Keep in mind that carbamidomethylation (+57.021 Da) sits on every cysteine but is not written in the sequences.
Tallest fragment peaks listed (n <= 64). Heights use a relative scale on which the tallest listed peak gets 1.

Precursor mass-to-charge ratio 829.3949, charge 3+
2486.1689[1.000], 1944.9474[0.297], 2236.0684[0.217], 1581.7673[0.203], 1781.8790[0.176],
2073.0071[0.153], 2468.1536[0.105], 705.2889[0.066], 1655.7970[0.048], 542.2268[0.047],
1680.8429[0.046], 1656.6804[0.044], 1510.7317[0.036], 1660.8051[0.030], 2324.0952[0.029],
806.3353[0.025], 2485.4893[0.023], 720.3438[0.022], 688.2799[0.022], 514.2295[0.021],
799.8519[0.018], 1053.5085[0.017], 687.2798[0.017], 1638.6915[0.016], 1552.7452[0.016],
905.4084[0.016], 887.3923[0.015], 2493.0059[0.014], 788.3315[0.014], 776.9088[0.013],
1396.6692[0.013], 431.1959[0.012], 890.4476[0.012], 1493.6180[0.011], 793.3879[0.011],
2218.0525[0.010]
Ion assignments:
a4: 514.2295
b4: 542.2268
b5-H2O: 687.2798
b5: 705.2889
y6: 720.3438
b6-H2O: 788.3315
b6: 806.3353
b7-H2O: 887.3923
y8: 890.4476
b7: 905.4084
y9: 1053.5085
y12: 1510.7317
y13: 1581.7673
y14: 1680.8429
y15: 1781.8790
y16: 1944.9474
y17: 2073.0071
y18-H2O: 2218.0525
y18: 2236.0684
precursor: 2486.1689
Possible peptides:
1) YSYQYTVANK[hydroxyisobutyryl]EYVAYSHTGR | 0.90
Chemical formula: C113H160N28O36 | Error: +3.2 ppm | Source protein: Endoplasmic reticulum-Golgi intermediate compartment protein 1 (Ergic1, Q9DC16) | Protein positions: 205-224 | Taxon: Mus musculus | Neutral mass: 2485.163 Da

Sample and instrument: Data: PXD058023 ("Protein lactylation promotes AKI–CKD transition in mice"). The sample comes from Mus musculus. Proteolysis: trypsin. Data acquired on timsTOF Pro. Where isotope peaks gave a fragment's charge, it was converted to its singly charged m/z.